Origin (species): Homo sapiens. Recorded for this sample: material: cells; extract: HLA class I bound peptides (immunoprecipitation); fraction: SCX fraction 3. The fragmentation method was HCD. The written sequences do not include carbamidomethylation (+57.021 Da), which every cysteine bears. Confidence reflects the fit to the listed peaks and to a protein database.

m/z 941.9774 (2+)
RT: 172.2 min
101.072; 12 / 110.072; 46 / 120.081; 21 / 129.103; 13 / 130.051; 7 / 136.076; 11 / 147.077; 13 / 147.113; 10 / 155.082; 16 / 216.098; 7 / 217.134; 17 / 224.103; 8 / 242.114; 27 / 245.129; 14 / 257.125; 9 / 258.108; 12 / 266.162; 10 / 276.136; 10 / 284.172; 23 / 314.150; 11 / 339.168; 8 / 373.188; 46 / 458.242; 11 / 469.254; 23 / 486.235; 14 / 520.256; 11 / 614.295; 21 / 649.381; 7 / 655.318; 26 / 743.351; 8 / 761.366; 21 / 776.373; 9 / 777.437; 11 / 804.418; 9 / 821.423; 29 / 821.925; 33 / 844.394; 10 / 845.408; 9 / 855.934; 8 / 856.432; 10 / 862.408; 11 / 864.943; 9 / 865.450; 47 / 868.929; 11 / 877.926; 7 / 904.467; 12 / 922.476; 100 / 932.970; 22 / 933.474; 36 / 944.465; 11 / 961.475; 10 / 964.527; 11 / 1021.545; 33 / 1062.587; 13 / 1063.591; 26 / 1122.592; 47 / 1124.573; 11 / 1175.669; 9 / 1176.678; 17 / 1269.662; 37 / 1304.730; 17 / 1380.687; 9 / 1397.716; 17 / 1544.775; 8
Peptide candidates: {"PGSPFQFTVGPLGEGGAHK": "almost certain"}
Error: +1.5 ppm
Measured neutral mass: 1881.940 Da
Residues the ladder does not order: P1-G2, P11-L12, G13-E14, G15-A17
Annotation: y1 = 147.113 | y2 = 284.172 | y5 = 469.254 | y7 = 655.318 | y9 = 865.450 | y10 = 922.476 | y11 = 1021.545 | y12 = 1122.592 | y13 = 1269.662 | y14 = 1397.716 | y15 = 1544.775 | y16²⁺ = 821.423 | y17²⁺ = 864.943 | b2 = 155.082 | b3 = 242.114 | b4 = 339.168 | b5 = 486.235 | b6 = 614.295 | b7 = 761.366 | b8 = 862.408 | b9 = 961.475 | b18²⁺ = 868.929 | y1-H2O = 129.103 | y2-H2O = 266.162 | y10-H2O = 904.467 | y14-NH3 = 1380.687 | y17-H2O²⁺ = 855.934 | y17-NH3²⁺ = 856.432 | b3-H2O = 224.103 | b7-H2O = 743.351 | b8-H2O = 844.394 | a5 = 458.242 | prec-H2O²⁺ = 932.970 | prec-NH3²⁺ = 933.474 | int(PF-CO) = 217.134 | int(PF) = 245.129 | int(FQ) = 276.136 | int(PFQ) = 373.188 | int(PFQF) = 520.256 | immonium Q = 101.072 | immonium H = 110.072 | immonium F = 120.081 | y16²⁺ isotope = 821.925